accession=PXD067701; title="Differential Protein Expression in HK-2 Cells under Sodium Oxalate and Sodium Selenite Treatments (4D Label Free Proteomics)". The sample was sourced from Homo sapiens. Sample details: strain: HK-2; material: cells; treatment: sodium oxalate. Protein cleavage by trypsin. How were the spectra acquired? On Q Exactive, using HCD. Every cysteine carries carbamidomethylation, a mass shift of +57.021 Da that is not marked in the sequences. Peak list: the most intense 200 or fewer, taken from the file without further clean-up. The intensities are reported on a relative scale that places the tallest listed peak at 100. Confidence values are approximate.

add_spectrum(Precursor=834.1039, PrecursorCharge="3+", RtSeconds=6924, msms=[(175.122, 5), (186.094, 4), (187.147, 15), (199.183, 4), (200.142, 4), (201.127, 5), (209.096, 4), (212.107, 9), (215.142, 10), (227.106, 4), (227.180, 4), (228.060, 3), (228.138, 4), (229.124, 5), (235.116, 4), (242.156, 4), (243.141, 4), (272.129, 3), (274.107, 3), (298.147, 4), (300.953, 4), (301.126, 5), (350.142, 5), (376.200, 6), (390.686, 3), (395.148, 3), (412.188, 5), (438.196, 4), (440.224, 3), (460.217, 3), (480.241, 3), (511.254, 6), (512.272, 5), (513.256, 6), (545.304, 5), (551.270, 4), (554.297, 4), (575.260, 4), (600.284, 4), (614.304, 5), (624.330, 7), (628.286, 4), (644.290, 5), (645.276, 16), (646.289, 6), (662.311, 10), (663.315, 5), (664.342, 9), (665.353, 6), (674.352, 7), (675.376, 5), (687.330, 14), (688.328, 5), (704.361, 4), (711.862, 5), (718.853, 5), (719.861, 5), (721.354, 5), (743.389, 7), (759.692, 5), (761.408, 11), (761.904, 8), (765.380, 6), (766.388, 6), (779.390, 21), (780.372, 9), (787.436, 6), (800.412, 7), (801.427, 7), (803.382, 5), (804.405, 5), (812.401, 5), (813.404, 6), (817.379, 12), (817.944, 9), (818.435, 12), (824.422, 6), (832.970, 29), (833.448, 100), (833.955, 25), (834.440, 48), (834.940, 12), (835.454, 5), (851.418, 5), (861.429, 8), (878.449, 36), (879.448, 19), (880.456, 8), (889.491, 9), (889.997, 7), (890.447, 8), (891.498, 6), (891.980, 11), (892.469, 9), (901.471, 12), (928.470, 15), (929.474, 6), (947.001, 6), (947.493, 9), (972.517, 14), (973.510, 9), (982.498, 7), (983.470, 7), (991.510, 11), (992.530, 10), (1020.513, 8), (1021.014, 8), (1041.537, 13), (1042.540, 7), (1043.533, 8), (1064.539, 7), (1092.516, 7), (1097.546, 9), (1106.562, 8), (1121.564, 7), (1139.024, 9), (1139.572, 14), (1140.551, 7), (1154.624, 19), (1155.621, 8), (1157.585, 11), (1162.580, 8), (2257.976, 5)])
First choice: IFPHLYLGSEWNAANLEELQR (confidence 0.90); VGDTSFDLPEANVLIQISSHGGSR isolated at M+1 (confidence 0.05)
The fragments do not clearly separate these candidates.
Formula: C115H170N30O33
Calculated monoisotopic mass: 2499.2547 Da
Error: +14.1 ppm
Share of listed intensity explained: 10%
Observed mass: 2499.290 Da
Labelled peaks under the best match:
  175.12 y1
  545.30 y4
  674.35 y5
  780.37 y13^2+
  787.44 y6
  800.41 b14^2+
  901.47 y7
  972.52 y8
  1043.53 y9
  1139.57 b10-H2O
  1140.55 y10-NH3
  1157.59 b10